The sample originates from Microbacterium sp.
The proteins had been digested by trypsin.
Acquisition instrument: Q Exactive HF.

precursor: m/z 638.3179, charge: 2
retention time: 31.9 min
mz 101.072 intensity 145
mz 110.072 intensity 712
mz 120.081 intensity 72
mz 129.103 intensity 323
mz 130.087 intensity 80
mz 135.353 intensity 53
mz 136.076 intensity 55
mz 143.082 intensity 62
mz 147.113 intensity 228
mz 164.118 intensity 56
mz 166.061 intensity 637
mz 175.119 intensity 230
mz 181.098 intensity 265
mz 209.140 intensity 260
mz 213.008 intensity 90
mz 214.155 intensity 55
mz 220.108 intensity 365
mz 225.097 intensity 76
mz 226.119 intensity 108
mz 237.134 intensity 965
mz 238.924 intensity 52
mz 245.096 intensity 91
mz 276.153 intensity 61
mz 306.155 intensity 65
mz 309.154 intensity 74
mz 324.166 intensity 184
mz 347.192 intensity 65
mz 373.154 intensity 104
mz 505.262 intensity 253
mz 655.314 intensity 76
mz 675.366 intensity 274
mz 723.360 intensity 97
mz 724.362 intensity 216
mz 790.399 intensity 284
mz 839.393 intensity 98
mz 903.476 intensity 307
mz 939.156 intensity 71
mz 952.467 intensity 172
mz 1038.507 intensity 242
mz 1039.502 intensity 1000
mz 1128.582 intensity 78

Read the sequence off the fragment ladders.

Converting the precursor at m/z 638.3179 (2+) to neutral mass gives 1274.621 Da.

Starting from water plus a proton (19.018), the y series reads from the C-terminus:
y1 147.113: +128.095 = K
y2 276.153: +129.040 = E
y3 347.192: +71.039 = A
y5 505.262: +158.070 = a gap, perhaps A + S, or G + T
y7 675.366: +170.104 = a gap, perhaps A + V, or G + L/I
y8 790.399: +115.033 = D
y9 903.476: +113.077 = L/I
y11 1128.582: +225.106 = a gap, perhaps P + Q
Interval from the last y ion to the full peptide (MH+): 147.05 = M(+15.99)

The b ions, taken from the N-terminus, build up from a proton (1.007):
b2 245.096: +244.089 = a gap, perhaps D + E, or M(+15.99) + P
b3 373.154: +128.058 = Q

Across the two ladders, b 245.096 to the complement of y 1128.582: 97.04 = P

The steps fix M[Oxidation]PQLD<170.104><158.070>AEK, where a mass stands for residues that they leave open. Any L could be I.

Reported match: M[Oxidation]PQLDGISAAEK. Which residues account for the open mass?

- GI: calculated 170.106, observed 170.104
- SA: calculated 158.069, observed 158.070
Its calculated mass is 1274.618 Da, and the precursor gives 1274.621.

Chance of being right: 99%
Peak identities: [(101.072, "immonium Q"), (129.103, "y1-H2O"), (130.087, "y1-NH3"), (147.113, "y1"), (181.098, "b2-CH4SO"), (245.096, "b2"), (276.153, "y2"), (309.154, "b3-CH4SO"), (347.192, "y3"), (373.154, "b3"), (505.262, "y5"), (675.366, "y7"), (790.399, "y8"), (903.476, "y9"), (1128.582, "y11")]